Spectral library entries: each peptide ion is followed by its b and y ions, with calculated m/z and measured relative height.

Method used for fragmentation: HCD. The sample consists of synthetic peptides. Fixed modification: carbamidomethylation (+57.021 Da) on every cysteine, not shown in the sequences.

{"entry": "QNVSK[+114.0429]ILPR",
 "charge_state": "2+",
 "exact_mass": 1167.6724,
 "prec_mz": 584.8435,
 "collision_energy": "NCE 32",
 "msms": [[175.119, 16, "y1"], [243.109, 23, "b2"], [272.172, 90, "y2"], [342.177, 9, "b3"], [370.742, 7, "y5++"], [385.256, 56, "y3"], [414.259, 13, "y6++"], [429.209, 2, "b4"], [463.793, 3, "y7++"], [498.340, 54, "y4"], [740.478, 30, "y5"], [827.510, 100, "y6"], [897.515, 2, "b7"], [926.578, 54, "y7"], [1040.621, 13, "y8"]]}

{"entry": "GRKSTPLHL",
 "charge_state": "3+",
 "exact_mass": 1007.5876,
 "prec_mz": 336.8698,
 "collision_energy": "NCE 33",
 "msms": [[132.102, 14, "y1"], [171.616, 3, "b3++"], [191.626, 2, "y3++"], [214.130, 21, "b2"], [215.132, 9, "b4++"], [240.152, 12, "y4++"], [265.656, 2, "b5++"], [269.161, 100, "y2"], [314.182, 3, "b6++"], [342.225, 26, "b3"], [370.724, 2, "b7++"], [382.245, 16, "y3"], [429.257, 9, "b4"], [439.254, 3, "b8++"], [479.298, 19, "y4"], [530.305, 8, "b5"], [580.345, 1, "y5"], [740.441, 7, "b7"]]}

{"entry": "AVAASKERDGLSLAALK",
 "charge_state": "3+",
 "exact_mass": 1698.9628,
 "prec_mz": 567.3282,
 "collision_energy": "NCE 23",
 "msms": [[147.113, 5, "y1"], [171.113, 20, "b2"], [242.150, 9, "b3"], [260.197, 2, "y2"], [313.187, 4, "b4"], [464.746, 12, "b9++"], [549.799, 2, "b11++"], [586.835, 6, "y11++"], [602.387, 1, "y6"], [650.883, 4, "y12++"], [685.375, 3, "b14++"], [694.399, 20, "y13++"], [720.894, 8, "b15++"], [729.917, 23, "y14++"], [765.436, 100, "y15++"], [772.493, 6, "y8"], [777.436, 7, "b16++"], [814.970, 1, "y16++"]]}

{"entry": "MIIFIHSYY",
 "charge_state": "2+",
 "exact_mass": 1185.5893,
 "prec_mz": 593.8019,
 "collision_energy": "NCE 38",
 "msms": [[182.081, 25, "y1"], [245.132, 100, "b2"], [345.145, 6, "y2"], [358.216, 14, "b3"], [432.177, 3, "y3"], [505.284, 6, "b4"], [569.235, 100, "y4"], [618.368, 1, "b5"], [682.320, 14, "y5"], [755.427, 2, "b6"], [829.388, 16, "y6"], [842.459, 2, "b7"], [942.472, 15, "y7"], [1055.556, 2, "y8"]]}

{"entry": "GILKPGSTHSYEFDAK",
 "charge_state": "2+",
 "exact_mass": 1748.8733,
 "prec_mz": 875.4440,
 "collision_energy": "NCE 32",
 "msms": [[147.113, 7, "y1"], [171.113, 23, "b2"], [218.150, 23, "y2"], [284.197, 13, "b3"], [333.177, 7, "y3"], [412.292, 2, "b4"], [480.245, 10, "y4"], [509.345, 3, "b5"], [549.249, 4, "y9++"], [609.288, 5, "y5"], [621.275, 2, "y11++"], [635.825, 3, "b12++"], [669.802, 18, "y12++"], [709.359, 2, "b13++"], [733.849, 16, "y13++"], [766.873, 7, "b14++"], [772.351, 5, "y6"], [790.391, 6, "y14++"], [802.391, 3, "b15++"], [859.383, 23, "y7"], [996.442, 7, "y8"], [1097.490, 4, "y9"], [1141.600, 2, "b11"], [1184.522, 3, "y10"], [1241.543, 6, "y11"], [1270.643, 3, "b12"], [1338.596, 100, "y12"], [1466.691, 5, "y13"], [1532.738, 5, "b14"]]}

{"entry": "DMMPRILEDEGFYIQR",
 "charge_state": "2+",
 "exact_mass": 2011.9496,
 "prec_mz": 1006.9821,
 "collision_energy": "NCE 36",
 "msms": [[175.119, 30, "y1"], [247.075, 26, "b2"], [303.178, 4, "y2"], [631.269, 5, "b5"], [783.415, 32, "y6"], [818.428, 19, "y13++"], [912.457, 51, "y7"], [949.469, 100, "y15++"], [986.480, 20, "b8"], [1027.484, 12, "y8"], [1101.507, 30, "b9"], [1156.527, 17, "y9"], [1230.549, 4, "b10"], [1269.611, 19, "y10"], [1287.571, 16, "b11"], [1382.695, 12, "y11"], [1434.639, 15, "b12"]]}

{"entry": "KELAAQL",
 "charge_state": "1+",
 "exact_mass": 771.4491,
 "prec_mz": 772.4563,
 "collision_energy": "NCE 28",
 "msms": [[258.145, 14, "b2"], [260.160, 11, "y2"], [331.198, 12, "y3"], [371.229, 26, "b3"], [402.235, 9, "y4"], [442.266, 66, "b4"], [513.303, 100, "b5"], [515.319, 19, "y5"], [641.362, 78, "b6"], [644.361, 11, "y6"]]}

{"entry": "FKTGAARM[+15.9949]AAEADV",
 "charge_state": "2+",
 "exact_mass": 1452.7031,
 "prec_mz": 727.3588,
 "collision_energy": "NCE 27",
 "msms": [[118.086, 2, "y1"], [233.113, 12, "y2"], [276.171, 45, "b2"], [304.150, 6, "y3"], [377.218, 10, "b3"], [433.193, 4, "y4"], [511.266, 9, "b10++"], [575.787, 39, "b11++"], [611.306, 44, "b12++"], [653.825, 11, "y13++"], [668.819, 100, "b13++"], [732.415, 6, "b7"], [878.404, 4, "y8"], [949.441, 6, "y9"], [950.488, 6, "b9"], [1021.525, 10, "b10"], [1077.499, 13, "y11"], [1150.567, 10, "b11"], [1178.547, 43, "y12"], [1221.604, 4, "b12"]]}

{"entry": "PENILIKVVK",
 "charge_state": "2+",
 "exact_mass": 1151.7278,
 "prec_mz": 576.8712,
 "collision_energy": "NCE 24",
 "msms": [[147.113, 48, "y1"], [227.103, 80, "b2"], [246.181, 20, "y2"], [341.146, 45, "b3"], [345.250, 14, "y3"], [404.750, 2, "b7++"], [454.230, 52, "b4"], [454.284, 11, "b8++"], [463.823, 23, "y8++"], [473.345, 21, "y4"], [503.818, 10, "b9++"], [528.345, 21, "y9++"], [567.314, 33, "b5"], [586.429, 36, "y5"], [680.398, 27, "b6"], [699.513, 81, "y6"], [808.493, 10, "b7"], [812.597, 25, "y7"], [907.561, 21, "b8"], [926.640, 100, "y8"], [1006.630, 39, "b9"], [1055.682, 27, "y9"]]}

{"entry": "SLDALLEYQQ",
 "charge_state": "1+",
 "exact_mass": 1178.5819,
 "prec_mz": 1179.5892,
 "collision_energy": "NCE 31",
 "msms": [[147.076, 12, "y1"], [201.123, 15, "b2"], [275.135, 29, "y2"], [316.150, 58, "b3"], [387.187, 100, "b4"], [438.198, 21, "y3"], [500.271, 94, "b5"], [613.356, 33, "b6"], [742.398, 43, "b7"]]}

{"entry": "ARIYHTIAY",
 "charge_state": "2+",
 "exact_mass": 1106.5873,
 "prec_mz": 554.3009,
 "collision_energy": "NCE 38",
 "msms": [[182.081, 27, "y1"], [228.146, 8, "b2"], [253.118, 15, "y2"], [321.180, 100, "b5++"], [341.230, 6, "b3"], [371.703, 82, "b6++"], [428.245, 4, "b7++"], [463.764, 4, "b8++"], [504.293, 54, "b4"], [641.352, 55, "b5"], [742.399, 23, "b6"], [855.484, 1, "b7"]]}